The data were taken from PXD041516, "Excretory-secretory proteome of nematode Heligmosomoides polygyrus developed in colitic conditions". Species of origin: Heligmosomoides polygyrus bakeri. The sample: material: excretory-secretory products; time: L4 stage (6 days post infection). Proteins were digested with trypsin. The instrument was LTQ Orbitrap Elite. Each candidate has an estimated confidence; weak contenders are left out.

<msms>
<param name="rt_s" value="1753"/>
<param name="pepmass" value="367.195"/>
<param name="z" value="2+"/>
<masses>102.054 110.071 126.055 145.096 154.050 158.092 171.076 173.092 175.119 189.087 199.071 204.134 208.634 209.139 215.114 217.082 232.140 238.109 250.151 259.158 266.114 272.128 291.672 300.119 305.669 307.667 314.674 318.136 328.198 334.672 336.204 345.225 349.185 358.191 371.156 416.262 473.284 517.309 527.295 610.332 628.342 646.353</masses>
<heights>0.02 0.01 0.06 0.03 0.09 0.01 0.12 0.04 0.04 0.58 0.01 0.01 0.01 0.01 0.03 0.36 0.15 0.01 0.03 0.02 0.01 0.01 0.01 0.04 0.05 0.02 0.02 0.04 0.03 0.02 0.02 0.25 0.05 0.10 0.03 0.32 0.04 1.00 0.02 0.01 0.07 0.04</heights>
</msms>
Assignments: 175.12: y1, 232.14: y2, 345.23: y3, 416.26: y4, 208.63: y4^2, 517.31: y5, 259.16: y5^2, 646.35: y6, 217.08: b2, 158.09: y1-NH3, 215.11: y2-NH3, 328.20: y3-NH3, 250.15: y5-H2O^2, 628.34: y6-H2O, 314.67: y6-H2O^2, 199.07: b2-H2O, 300.12: b3-H2O, 371.16: b4-H2O, 189.09: a2, 358.19: p-H2O^2, 145.10: TA-CO internal, 173.09: TA internal, 102.05: E immonium
Proposed peptides:
#1 SETALGR (firm, 99%)
Formula: C29H52N10O12
Theoretical neutral mass: 732.3766 Da
Explained intensity: 84%
Bond coverage: 6 of 6
Neutral mass: 732.375 Da